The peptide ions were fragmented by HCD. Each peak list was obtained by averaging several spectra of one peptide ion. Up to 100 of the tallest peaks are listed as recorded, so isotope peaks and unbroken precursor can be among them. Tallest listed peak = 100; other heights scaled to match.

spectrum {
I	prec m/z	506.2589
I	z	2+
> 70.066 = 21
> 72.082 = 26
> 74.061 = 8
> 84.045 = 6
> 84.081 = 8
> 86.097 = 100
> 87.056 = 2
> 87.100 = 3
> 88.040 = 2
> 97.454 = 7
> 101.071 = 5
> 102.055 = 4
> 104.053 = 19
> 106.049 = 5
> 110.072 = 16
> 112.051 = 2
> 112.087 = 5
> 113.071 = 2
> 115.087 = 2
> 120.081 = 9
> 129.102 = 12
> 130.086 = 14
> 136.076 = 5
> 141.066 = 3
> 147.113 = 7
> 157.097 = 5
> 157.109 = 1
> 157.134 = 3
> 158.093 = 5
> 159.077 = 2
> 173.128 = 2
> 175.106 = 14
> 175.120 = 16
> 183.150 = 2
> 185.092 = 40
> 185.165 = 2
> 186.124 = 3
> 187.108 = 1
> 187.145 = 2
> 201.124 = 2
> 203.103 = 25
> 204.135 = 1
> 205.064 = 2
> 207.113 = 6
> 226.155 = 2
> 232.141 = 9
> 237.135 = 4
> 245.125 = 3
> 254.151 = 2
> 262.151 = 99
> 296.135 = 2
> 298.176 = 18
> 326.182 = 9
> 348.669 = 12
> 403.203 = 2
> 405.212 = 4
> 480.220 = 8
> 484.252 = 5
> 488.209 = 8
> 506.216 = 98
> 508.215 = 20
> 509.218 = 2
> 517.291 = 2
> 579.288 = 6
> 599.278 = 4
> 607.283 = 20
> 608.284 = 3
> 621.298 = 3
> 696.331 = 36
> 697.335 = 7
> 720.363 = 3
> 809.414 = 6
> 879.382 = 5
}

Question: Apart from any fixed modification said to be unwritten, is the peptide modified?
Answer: No, there is none to report.

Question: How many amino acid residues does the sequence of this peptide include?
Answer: It contains 10 residues.

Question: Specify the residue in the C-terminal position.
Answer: A, alanine.

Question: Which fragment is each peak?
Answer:
- y3 +HVA, 326.18
- y5 +SA, 484.25
- y6 +D, 599.28
- y7 +P, 696.33
- y7²⁺, 348.67
- y8 +L, 809.41
- y8²⁺, 405.21
- b2 +TT, 203.10
- b2-H2O, 185.09
- b3-H2O, 298.18
- a1, 74.06
- a2, 175.11
- internal SA-H2O, 141.07
- internal SA, 159.08
- internal HV, 237.14
- internal SAH, 296.14
- internal PDSAH, 508.22
- internal PDSAHV, 607.28
- Imm-P, 70.07
- Imm-V, 72.08
- Imm-L/I, 86.10
- Imm-D, 88.04
- Imm-H, 110.07
- Imm-L/I isotope, 87.10
- internal PDSAH isotope, 509.22
- internal PDSAHV isotope, 608.28
- y7 isotope, 697.34

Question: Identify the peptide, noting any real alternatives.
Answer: TTLPDSAHVA
Posterior probability: 99%
Next best: n/a

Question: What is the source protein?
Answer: Uncharacterized lipoprotein YbjP (ybjP, P75818), residues 97 to 106.

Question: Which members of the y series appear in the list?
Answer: y3, y5, y6, y7 and y8.